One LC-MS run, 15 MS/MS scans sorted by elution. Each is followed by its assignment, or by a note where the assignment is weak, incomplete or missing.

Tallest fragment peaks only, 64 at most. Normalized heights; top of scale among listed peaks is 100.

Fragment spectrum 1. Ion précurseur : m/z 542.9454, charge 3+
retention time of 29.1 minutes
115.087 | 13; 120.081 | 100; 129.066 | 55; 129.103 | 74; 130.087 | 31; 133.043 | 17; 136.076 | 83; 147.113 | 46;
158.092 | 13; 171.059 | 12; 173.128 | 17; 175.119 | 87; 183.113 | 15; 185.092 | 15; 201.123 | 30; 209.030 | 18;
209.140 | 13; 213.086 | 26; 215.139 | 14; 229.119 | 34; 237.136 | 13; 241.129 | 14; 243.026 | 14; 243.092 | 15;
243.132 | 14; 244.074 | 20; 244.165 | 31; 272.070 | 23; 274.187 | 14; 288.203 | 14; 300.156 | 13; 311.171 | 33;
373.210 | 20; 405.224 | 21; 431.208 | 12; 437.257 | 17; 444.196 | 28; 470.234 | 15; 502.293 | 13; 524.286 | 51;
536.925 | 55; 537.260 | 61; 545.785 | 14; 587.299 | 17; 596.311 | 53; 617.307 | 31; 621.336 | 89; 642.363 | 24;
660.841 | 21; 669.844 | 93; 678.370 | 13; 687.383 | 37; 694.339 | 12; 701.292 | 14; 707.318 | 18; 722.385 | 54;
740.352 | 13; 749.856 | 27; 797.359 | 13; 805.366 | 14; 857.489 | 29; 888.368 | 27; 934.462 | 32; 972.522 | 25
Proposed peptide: SLHDALC(cam)VLSVHM(ox)K with an M+1 precursor
Assignment confidence: 50%
Other contenders: none
Interpreted peaks: 129.103: y1-H2O, 130.087: y1-NH3, 133.043: Imm-C(cam), 147.113: y1, 173.128: a2, 183.113: b2-H2O, 201.123: b2, 300.156: y5-H2O(2+), 431.208: y3, 536.925: prec-NH3(3+), 537.260: prec-NH3(3+) iso1, 587.299: y10(2+), 617.307: y5, 740.352: b13(2+), 797.359: b7

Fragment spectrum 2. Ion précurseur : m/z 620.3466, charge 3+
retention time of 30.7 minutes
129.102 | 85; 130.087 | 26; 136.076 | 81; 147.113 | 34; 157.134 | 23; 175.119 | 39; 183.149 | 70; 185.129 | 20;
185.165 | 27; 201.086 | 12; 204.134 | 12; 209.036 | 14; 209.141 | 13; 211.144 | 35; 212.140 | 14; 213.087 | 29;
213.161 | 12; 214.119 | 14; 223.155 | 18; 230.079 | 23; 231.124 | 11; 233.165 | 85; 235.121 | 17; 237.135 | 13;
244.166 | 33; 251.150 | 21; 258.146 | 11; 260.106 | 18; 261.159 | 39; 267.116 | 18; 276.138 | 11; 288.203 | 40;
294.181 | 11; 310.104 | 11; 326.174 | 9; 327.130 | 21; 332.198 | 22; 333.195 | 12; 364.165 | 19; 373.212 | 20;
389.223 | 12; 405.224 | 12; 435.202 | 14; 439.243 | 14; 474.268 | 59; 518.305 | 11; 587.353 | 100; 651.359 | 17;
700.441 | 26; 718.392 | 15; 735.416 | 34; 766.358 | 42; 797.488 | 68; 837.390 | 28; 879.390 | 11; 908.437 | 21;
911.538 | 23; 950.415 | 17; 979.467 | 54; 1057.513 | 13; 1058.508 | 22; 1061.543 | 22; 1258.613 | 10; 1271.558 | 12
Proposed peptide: KHLEINPDNPIIGELR with an M+1 precursor
Assignment confidence: 99%
Other contenders: none
Molecular formula: C82H136N24O25 | Calculated mass: 1857.0108 Da | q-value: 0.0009
Interpreted peaks: 175.119: y1, 288.203: y2, 294.181: y5(2+), 327.130: int. NPD, 474.268: y4, 587.353: y5, 700.441: y6, 718.392: b6-NH3, 735.416: b6, 797.488: y7, 911.538: y8, 1061.543: b9

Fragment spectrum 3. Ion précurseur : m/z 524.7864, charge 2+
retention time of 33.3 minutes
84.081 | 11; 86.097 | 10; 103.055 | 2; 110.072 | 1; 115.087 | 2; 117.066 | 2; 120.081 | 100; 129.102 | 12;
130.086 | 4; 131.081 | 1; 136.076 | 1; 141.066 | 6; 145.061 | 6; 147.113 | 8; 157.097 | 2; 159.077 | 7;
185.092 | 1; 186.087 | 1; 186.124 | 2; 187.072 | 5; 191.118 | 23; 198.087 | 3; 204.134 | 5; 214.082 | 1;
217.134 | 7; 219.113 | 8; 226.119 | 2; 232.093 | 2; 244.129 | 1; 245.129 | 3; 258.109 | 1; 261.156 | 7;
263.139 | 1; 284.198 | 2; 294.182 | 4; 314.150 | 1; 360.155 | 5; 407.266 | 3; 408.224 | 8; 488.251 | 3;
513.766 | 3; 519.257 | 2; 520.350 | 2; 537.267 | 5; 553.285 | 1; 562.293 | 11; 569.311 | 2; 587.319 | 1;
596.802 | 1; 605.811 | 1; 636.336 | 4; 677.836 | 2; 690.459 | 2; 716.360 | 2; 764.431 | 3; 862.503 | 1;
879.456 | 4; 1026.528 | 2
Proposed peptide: ADGDGIILFK
Assignment confidence: 90%
Other contenders: none
Molecular formula: C48H77N11O15 | Calculated mass: 1047.5601 Da | Precursor error: -1.7 ppm | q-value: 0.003
Interpreted peaks: 84.081: Imm-K-NH3, 86.097: Imm-L/I, 120.081: Imm-F, 129.102: y1-H2O, 130.086: y1-NH3, 147.113: y1, 159.077: a2, 187.072: b2, 284.198: int. GII, 294.182: y2, 407.266: y3, 520.350: y4, 690.459: y6, 862.503: y8

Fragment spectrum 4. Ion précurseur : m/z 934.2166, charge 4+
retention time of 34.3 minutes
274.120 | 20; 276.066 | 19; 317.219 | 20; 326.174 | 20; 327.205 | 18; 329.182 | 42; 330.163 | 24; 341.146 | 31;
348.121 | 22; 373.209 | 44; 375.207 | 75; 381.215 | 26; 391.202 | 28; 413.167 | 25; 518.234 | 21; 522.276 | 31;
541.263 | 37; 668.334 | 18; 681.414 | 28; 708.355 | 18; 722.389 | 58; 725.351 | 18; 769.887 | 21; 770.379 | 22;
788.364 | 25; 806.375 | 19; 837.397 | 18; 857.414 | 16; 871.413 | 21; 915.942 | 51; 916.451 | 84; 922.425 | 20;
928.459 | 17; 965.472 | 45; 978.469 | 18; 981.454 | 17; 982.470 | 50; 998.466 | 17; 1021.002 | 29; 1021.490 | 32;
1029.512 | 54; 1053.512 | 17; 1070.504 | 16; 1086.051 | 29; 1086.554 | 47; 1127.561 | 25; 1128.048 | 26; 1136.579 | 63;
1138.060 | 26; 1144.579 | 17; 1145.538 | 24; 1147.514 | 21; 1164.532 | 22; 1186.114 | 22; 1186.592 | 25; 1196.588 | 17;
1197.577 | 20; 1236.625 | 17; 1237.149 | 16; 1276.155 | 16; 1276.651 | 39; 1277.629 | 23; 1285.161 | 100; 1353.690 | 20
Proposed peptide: SQIFSTAADNQPTVTIQVYEGERPMTADNHLLGK with an M+2 precursor
Assignment confidence: 75%
Other contenders: SQIFSTAADN(deam)QPTVTIQVYEGERPMTADNHLLGK with an M+1 precursor (confidence 10%)
A deamidated peptide is hard to tell from a heavier isotope of the unmodified one.
Interpreted peaks (best match): 317.219: y3, 329.182: b3, 668.334: y12-NH3(2+), 681.414: y6, 769.887: y14(2+), 915.942: y16(2+), 916.451: y16(2+) iso1, 965.472: y17(2+), 1021.002: y18-NH3(2+), 1029.512: y18(2+), 1086.051: y19(2+), 1086.554: y19(2+) iso1, 1127.561: y20-H2O(2+), 1128.048: y20-NH3(2+), 1136.579: y20(2+), 1145.538: b11-H2O, 1186.114: y21(2+), 1196.588: y11, 1236.625: y22(2+), 1276.155: y23-H2O(2+), 1276.651: y23-NH3(2+), 1285.161: y23(2+)

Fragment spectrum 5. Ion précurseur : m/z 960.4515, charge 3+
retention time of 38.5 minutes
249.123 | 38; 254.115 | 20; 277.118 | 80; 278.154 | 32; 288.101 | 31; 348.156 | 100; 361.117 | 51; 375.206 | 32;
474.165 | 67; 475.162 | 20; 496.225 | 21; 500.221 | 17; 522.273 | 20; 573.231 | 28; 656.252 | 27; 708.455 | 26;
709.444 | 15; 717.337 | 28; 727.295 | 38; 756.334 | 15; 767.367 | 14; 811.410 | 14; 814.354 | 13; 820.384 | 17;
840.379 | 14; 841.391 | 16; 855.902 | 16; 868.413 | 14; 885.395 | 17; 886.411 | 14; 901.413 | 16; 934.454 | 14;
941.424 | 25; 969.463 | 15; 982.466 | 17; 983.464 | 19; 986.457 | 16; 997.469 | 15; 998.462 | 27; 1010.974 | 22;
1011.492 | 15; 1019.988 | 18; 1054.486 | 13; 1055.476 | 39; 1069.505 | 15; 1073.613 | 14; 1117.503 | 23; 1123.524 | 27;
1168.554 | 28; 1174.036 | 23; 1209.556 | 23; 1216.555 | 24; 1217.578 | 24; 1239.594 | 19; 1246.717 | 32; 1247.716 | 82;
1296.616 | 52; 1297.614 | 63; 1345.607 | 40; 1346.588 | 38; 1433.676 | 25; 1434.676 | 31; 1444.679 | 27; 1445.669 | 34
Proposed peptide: FEALATHDTMVEVHGALNTIAC(cam)SMMK with an M+2 precursor
Assignment confidence: 99%
Other contenders: none
Molecular formula: C122H197N33O39S4 | Calculated mass: 2876.3329 Da | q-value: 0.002
Interpreted peaks: 249.123: a2, 277.118: b2, 278.154: y2, 348.156: b3, 496.225: y4, 656.252: y5, 717.337: y13(2+), 727.295: y6, 840.379: y7, 941.424: y8, 986.457: b9, 1010.974: b19-NH3(2+), 1054.486: y19(2+), 1055.476: y9, 1117.503: b10, 1168.554: y10, 1216.555: b11, 1239.594: y11, 1296.616: y12, 1297.614: y12 iso1, 1345.607: b12, 1433.676: y13, 1434.676: y13 iso1, 1444.679: b13

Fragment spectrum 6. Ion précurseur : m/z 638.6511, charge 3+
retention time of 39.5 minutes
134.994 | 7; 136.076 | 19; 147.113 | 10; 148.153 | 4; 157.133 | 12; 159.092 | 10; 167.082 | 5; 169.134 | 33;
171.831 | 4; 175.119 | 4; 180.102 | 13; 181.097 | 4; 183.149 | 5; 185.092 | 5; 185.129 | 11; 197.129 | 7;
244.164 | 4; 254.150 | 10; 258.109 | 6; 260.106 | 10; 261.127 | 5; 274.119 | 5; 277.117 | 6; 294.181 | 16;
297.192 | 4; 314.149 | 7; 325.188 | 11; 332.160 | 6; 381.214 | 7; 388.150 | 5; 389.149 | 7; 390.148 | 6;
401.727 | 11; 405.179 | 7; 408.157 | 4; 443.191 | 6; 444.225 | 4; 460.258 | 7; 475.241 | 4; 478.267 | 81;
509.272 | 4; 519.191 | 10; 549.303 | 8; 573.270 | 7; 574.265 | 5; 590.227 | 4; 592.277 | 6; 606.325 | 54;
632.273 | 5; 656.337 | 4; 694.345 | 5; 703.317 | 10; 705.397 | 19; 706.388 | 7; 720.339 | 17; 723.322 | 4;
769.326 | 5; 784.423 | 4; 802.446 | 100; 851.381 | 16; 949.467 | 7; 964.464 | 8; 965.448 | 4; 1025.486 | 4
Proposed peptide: LAMQEFMLM(ox)PVGAPSFK with an M+1 precursor
Assignment confidence: 99%
Other contenders: none
Molecular formula: C87H137N19O23S3 | Calculated mass: 1911.9297 Da | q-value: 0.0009
Interpreted peaks: 147.113: y1, 157.133: a2, 167.082: int. PS-H2O, 169.134: int. PV-CO, 185.092: int. PS, 185.129: b2, 197.129: int. PV, 254.150: int. PVG, 258.109: int. QE, 260.106: int. MQ, 261.127: int. LM(ox), 277.117: int. EF, 294.181: y2, 314.149: int. PSF-H2O, 325.188: int. PVGA, 332.160: int. PSF, 381.214: y3, 389.149: int. MQE, 390.148: int. EFM-H2O, 401.727: y8(2+), 405.179: int. QEF, 408.157: int. EFM, 444.225: b4, 460.258: y4-H2O, 475.241: y9(2+), 478.267: y4, 509.272: int. PVGAPS, 549.303: y5, 573.270: b5, 606.325: y6, 703.317: b6-NH3, 705.397: y7, 720.339: b6, 802.446: y8, 851.381: b7, 964.464: b8

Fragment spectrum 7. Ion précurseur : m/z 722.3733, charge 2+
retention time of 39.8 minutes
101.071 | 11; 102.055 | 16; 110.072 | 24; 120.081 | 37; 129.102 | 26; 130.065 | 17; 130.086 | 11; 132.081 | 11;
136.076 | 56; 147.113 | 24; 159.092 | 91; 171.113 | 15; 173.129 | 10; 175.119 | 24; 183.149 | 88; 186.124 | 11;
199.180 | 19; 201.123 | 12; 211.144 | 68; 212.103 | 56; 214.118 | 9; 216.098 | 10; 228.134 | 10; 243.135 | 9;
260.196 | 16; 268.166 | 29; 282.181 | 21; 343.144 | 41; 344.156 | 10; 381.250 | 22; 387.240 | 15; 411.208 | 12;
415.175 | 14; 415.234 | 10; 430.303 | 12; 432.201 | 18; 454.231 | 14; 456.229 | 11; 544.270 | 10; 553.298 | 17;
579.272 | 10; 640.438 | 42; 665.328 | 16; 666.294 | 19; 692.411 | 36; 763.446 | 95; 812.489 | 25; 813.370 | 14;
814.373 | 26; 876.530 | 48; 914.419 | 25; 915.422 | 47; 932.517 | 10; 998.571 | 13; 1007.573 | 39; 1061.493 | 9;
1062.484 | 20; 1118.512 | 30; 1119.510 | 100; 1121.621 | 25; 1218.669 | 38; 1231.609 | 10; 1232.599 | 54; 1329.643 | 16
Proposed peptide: IPLGFTFSFPC(cam)R with an M+2 precursor
Assignment confidence: 99%
Other contenders: none
Molecular formula: C69H100N16O16S | Calculated mass: 1440.7224 Da | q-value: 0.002
Interpreted peaks: 120.081: Imm-F, 175.119: y1, 183.149: a2, 211.144: b2, 268.166: int. PLG, 381.250: b4, 415.175: y3-NH3, 415.234: int. PLGF, 432.201: y3, 579.272: y4, 666.294: y5, 813.370: y6, 814.373: y6 iso1, 914.419: y7, 915.422: y7 iso1, 1061.493: y8, 1118.512: y9, 1119.510: y9 iso1, 1231.609: y10

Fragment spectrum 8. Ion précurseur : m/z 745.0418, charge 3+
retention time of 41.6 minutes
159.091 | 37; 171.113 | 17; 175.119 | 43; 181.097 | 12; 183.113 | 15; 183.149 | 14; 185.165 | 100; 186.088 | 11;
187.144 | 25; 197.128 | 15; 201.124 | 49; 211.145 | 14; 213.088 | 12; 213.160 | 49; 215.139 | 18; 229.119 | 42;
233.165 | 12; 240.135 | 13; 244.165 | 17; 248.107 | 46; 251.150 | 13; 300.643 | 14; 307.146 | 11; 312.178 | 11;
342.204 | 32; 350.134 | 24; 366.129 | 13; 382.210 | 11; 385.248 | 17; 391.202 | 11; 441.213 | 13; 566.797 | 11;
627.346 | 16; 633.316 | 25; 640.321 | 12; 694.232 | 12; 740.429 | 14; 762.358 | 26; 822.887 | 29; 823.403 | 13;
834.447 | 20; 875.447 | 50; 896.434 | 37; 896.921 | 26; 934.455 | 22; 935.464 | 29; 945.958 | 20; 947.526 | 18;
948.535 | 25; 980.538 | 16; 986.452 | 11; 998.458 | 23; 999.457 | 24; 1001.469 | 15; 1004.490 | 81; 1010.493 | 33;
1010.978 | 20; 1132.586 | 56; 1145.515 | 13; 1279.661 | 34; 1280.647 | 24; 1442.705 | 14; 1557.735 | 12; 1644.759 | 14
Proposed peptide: IVEVFSDYFKELEEESIR with an M+1 precursor
Assignment confidence: 99%
Other contenders: none
Molecular formula: C102H154N22O34 | Calculated mass: 2231.0998 Da | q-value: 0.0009
Interpreted peaks: 175.119: y1, 183.113: int. SI-H2O, 185.165: a2, 201.124: int. SI, 213.160: b2, 229.119: int. VE, 342.204: b3, 350.134: int. FSD, 366.129: int. SDY, 566.797: y9(2+), 633.316: y5, 640.321: y10(2+), 762.358: y6, 822.887: y13(2+), 875.447: y7, 896.434: y14(2+), 935.464: b8-H2O, 945.958: y15(2+), 1001.469: y16-H2O(2+), 1004.490: y8, 1010.493: y16(2+), 1132.586: y9, 1279.661: y10, 1442.705: y11, 1557.735: y12, 1644.759: y13

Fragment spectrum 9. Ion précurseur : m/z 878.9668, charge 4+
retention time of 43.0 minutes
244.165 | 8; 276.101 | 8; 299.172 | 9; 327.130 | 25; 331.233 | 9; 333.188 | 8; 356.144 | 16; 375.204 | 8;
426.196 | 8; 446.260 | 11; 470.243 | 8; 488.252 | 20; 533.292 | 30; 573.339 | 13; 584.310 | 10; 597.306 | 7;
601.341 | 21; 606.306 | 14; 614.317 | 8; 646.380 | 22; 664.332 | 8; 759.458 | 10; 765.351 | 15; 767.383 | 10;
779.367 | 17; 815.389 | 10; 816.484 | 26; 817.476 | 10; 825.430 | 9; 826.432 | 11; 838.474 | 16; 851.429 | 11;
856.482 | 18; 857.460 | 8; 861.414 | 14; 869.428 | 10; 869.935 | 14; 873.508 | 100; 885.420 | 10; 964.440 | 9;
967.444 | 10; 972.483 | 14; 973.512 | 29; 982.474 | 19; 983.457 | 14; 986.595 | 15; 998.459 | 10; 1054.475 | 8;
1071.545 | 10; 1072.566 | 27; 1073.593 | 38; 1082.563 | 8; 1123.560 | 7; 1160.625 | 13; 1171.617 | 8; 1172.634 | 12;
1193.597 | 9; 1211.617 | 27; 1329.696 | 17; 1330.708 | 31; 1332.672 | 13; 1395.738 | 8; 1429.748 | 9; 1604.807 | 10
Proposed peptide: EISKPVTTPEEIAQVATISANGDSSIGGLISDALK with an M+1 precursor
Assignment confidence: 80%
Other contenders: EISKPVTTPEEIAQVATISAN(deam)GDSSIGGLISDALK (confidence 10%)
A deamidated peptide is hard to tell from a heavier isotope of the unmodified one.
Interpreted peaks (best match): 299.172: int. AQV, 331.233: y3, 356.144: int. PEE, 446.260: y4, 533.292: y5, 597.306: b11-H2O(2+), 606.306: b11(2+), 646.380: y6, 759.458: y7, 816.484: y8, 838.474: b8-H2O, 856.482: b8, 873.508: y9, 986.595: y10, 1082.563: b10, 1193.597: b11-H2O, 1211.617: b11, 1395.738: b13, 1429.748: y29(2+), 1604.807: y17

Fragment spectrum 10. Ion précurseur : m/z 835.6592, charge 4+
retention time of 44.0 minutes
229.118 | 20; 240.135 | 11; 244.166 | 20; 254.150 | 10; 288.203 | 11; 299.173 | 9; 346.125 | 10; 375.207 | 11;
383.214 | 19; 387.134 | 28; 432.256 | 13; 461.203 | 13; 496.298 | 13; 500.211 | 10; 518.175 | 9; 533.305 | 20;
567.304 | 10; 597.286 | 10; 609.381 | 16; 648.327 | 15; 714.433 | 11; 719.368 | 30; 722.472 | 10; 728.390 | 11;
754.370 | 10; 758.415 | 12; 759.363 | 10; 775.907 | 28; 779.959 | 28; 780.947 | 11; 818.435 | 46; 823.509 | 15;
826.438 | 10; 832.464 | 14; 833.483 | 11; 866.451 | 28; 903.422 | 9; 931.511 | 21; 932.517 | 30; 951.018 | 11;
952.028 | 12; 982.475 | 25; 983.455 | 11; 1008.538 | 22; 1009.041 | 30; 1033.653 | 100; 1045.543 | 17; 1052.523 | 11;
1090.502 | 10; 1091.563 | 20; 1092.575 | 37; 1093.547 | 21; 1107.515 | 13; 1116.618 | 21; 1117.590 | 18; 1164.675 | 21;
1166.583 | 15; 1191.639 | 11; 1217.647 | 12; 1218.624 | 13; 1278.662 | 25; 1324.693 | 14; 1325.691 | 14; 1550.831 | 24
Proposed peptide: VTASDQGLMFGYATDETPEC(cam)MPLTLLLAHR with an M+2 precursor
Assignment confidence: 90%
Other contenders: none
Molecular formula: C145H229N37O47S3 | Calculated mass: 3336.5829 Da | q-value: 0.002
Interpreted peaks: 244.166: a3, 254.150: b3-H2O, 299.173: int. QGL, 346.125: int. TDE, 383.214: y3, 387.134: int. PEC(cam), 496.298: y4, 518.175: int. PEC(cam)M, 609.381: y5, 722.472: y6, 754.370: b8-H2O, 775.907: y13(2+), 823.509: y7, 826.438: y14(2+), 903.422: b9, 1033.653: y9, 1090.502: b11-NH3, 1107.515: b11, 1164.675: y10, 1550.831: y13

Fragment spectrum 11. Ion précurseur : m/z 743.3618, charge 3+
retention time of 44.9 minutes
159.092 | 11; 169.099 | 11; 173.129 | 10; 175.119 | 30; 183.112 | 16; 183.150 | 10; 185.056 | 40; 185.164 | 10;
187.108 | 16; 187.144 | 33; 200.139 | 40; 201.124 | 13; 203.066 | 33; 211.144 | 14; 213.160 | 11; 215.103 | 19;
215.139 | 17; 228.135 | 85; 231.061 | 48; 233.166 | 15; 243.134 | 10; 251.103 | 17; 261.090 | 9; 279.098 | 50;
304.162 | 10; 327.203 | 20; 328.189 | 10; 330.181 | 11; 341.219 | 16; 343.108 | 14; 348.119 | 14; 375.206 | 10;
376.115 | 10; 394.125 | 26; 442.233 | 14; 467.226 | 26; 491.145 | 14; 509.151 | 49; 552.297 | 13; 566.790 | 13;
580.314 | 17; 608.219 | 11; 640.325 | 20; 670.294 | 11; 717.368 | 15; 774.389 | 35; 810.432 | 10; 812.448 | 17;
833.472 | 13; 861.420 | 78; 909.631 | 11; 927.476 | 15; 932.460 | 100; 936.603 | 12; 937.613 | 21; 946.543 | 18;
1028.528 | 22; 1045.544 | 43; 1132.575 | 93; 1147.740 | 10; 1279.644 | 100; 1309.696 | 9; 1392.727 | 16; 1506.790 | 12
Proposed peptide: DDYDVLNIFSLASGHLYER with an M+1 precursor
Assignment confidence: 99%
Other contenders: none
Molecular formula: C100H147N25O33 | Calculated mass: 2226.0593 Da | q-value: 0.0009
Interpreted peaks: 173.129: int. SL-CO, 175.119: y1, 183.112: int. SL-H2O, 185.164: int. VL-CO, 187.108: int. DV-CO, 200.139: int. LN-CO, 201.124: int. SL, 203.066: a2, 213.160: int. VL, 215.103: int. DV, 228.135: int. LN, 231.061: b2, 251.103: int. DY-CO, 279.098: int. DY, 304.162: y2, 327.203: int. VLN, 328.189: int. DVL, 341.219: int. LNI, 376.115: b3-H2O, 394.125: b3, 442.233: int. DVLN, 467.226: y3, 491.145: b4-H2O, 509.151: b4, 566.790: y10(2+), 580.314: y4, 608.219: b5, 640.325: y11(2+), 717.368: y5, 774.389: y6, 810.432: y14(2+), 861.420: y7, 932.460: y8, 1045.544: y9, 1132.575: y10, 1279.644: y11, 1392.727: y12

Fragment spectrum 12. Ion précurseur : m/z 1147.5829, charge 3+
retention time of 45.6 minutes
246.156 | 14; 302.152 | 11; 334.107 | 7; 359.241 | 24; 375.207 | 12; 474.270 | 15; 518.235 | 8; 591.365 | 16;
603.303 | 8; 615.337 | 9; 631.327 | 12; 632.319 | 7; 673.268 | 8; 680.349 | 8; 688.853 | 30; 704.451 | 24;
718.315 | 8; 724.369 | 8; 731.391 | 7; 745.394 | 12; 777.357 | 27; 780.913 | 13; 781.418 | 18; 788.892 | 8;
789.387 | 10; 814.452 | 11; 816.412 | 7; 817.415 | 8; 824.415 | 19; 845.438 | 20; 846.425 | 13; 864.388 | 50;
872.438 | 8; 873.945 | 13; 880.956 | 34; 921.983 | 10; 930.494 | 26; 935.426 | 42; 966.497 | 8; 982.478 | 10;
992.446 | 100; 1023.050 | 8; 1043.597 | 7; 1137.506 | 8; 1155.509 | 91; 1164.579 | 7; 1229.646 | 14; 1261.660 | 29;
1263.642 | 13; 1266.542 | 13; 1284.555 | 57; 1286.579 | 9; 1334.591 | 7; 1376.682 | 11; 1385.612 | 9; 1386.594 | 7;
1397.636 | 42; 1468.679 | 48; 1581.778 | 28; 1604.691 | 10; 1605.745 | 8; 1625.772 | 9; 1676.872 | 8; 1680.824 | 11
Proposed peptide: ILGAHVIGPNAGEM(ox)IAEAVIALEYGASC(pam)EDIAR
Assignment confidence: 90%
Other contenders: none
Molecular formula: C149H242N40O49S2 | Calculated mass: 3439.7116 Da | Precursor error: +4.4 ppm | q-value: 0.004
Interpreted peaks: 246.156: y2, 334.107: int. GEM(ox), 359.241: y3, 474.270: y4, 591.365: b6, 603.303: y5, 615.337: b13(2+), 680.349: b14-NH3(2+), 688.853: b14(2+), 704.451: b7, 745.394: b15(2+), 777.357: y6, 780.913: b16(2+), 781.418: b16(2+) iso1, 845.438: b17(2+), 864.388: y7, 872.438: b18-NH3(2+), 880.956: b18(2+), 921.983: b19-NH3(2+), 930.494: b19(2+), 935.426: y8, 992.446: y9, 1043.597: b11, 1137.506: y10-H2O, 1155.509: y10, 1266.542: y11-H2O, 1284.555: y11, 1397.636: y12, 1468.679: y13, 1581.778: y14, 1680.824: y15

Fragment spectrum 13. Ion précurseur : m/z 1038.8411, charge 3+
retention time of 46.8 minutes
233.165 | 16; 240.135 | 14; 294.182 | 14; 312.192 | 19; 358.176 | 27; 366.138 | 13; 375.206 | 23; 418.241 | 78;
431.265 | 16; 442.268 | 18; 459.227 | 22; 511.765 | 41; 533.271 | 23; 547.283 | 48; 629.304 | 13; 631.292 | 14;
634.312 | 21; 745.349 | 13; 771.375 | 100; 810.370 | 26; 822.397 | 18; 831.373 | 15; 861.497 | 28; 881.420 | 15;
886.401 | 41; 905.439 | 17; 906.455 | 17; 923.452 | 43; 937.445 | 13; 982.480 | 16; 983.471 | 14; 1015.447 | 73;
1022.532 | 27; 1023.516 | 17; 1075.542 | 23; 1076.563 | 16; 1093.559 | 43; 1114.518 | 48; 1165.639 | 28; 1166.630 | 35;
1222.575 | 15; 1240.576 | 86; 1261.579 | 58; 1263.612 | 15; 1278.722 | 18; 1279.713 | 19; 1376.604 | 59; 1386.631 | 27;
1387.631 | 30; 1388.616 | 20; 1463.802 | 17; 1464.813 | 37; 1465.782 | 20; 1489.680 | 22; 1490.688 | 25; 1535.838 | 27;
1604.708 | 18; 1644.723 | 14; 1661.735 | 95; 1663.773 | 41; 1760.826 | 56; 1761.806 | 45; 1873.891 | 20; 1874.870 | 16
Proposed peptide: TPIM(ox)STYLVAFIVGDLDFVEDHTDSGVR with an M+1 precursor
Assignment confidence: 98%
Other contenders: none
Molecular formula: C139H213N33O46S | Calculated mass: 3112.5063 Da | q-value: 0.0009
Interpreted peaks: 294.182: b3-H2O, 312.192: b3, 358.176: int. PIM(ox), 418.241: y4, 431.265: int. LVAF, 459.227: b4, 533.271: y5, 629.304: b6-H2O, 631.292: y11(2+), 634.312: y6, 745.349: y13(2+), 771.375: y7, 810.370: b7, 831.373: y15(2+), 886.401: y8, 905.439: b8-H2O, 923.452: b8, 937.445: y17(2+), 1015.447: y9, 1022.532: b9, 1075.542: b10-H2O, 1093.559: b10, 1114.518: y10, 1261.579: y11, 1376.604: y12, 1489.680: y13, 1490.688: y13 iso1, 1604.708: y14, 1644.723: y15-NH3, 1661.735: y15, 1760.826: y16, 1873.891: y17

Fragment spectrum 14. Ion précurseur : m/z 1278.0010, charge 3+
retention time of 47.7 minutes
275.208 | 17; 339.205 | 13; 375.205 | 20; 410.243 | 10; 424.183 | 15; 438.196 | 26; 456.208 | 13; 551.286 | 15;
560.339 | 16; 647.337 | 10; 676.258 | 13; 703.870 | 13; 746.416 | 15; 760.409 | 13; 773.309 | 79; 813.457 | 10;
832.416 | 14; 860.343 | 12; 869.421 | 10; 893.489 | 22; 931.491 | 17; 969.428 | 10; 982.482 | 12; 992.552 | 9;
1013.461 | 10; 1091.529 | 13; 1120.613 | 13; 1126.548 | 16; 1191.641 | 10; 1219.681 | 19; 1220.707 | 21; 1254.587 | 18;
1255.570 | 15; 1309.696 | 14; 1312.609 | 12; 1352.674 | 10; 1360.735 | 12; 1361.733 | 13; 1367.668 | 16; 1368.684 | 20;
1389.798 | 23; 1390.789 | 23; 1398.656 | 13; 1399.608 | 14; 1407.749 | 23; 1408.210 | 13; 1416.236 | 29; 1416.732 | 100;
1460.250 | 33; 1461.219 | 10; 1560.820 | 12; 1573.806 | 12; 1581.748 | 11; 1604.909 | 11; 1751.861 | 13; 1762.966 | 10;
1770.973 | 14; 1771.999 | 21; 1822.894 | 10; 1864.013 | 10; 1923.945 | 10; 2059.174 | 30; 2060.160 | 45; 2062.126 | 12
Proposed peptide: not identified

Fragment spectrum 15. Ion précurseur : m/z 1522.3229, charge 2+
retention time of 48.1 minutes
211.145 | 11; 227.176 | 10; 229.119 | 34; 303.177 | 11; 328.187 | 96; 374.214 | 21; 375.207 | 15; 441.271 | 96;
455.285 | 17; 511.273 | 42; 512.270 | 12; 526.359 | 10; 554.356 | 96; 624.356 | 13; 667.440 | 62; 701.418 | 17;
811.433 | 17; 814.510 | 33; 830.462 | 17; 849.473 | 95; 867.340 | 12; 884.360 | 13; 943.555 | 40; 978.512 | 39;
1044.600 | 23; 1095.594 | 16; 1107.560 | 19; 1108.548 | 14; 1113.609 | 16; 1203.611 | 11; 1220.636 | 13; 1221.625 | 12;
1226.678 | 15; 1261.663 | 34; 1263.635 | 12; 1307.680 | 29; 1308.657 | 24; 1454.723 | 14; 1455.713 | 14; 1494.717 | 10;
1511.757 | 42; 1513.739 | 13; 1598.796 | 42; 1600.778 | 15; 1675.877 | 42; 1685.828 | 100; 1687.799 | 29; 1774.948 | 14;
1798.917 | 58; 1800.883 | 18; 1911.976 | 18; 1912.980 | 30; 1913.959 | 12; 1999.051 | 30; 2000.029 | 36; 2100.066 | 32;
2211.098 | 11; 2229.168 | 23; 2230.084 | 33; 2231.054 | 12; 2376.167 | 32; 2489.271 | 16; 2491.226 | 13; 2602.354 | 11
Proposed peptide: DLVILLFETSLLSSGFSLEEPQIHAQR with an M+1 precursor
Assignment confidence: 99%
Other contenders: none
Molecular formula: C138H220N34O43 | Calculated mass: 3041.6074 Da | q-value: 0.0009
Interpreted peaks: 227.176: int. IL, 229.119: b2, 303.177: y2, 328.187: b3, 374.214: y3, 441.271: b4, 511.273: y4, 526.359: a5, 554.356: b5, 624.356: y5, 667.440: b6, 814.510: b7, 849.473: y7, 943.555: b8, 978.512: y8, 1044.600: b9, 1107.560: y9, 1113.609: b10-H2O, 1203.611: y10-NH3, 1220.636: y10, 1307.680: y11, 1454.723: y12, 1494.717: y13-NH3, 1511.757: y13, 1598.796: y14, 1685.828: y15, 1798.917: y16, 1911.976: y17, 1912.980: y17 iso1, 1999.051: y18, 2100.066: y19, 2211.098: y20-H2O, 2376.167: y21, 2489.271: y22, 2602.354: y23

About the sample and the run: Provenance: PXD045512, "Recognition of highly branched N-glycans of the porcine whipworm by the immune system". Sample: Trichuris suis. The study characterises N-glycans of the porcine whipworm Trichuris suis and tests their recognition by lectins, C-reactive protein and infected pig sera using a natural glycan microarray. The deposited LC-MS/MS run is a proteomic identification of a selected SDS-PAGE gel band from worm material. Proteins were cut into peptides with trypsin. Source instrument: Q Exactive.